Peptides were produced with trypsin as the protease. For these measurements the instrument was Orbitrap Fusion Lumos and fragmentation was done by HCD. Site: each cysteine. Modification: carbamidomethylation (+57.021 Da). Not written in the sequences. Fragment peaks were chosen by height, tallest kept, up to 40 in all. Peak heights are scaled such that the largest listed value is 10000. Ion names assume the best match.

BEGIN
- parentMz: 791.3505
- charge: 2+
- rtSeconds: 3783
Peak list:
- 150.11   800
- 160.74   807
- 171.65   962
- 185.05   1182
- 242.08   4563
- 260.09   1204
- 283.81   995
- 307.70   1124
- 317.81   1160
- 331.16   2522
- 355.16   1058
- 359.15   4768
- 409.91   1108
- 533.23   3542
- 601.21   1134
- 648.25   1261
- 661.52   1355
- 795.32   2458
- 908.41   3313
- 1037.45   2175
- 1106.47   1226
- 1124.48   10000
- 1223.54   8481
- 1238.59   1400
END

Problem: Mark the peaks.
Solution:
533.23 y4
648.25 y5
795.32 y6
908.41 y7
1037.45 y8
1124.48 y9
1223.54 y10
260.09 b3
359.15 b4
1106.47 y9-H2O
185.05 b2-H2O
242.08 b3-H2O
331.16 a4

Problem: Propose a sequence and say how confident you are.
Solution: DSGVVSELFDERND (almost certain)

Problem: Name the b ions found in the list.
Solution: b3 and b4.

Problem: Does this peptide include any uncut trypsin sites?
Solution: Cleavage did not occur after R12; the total is 1.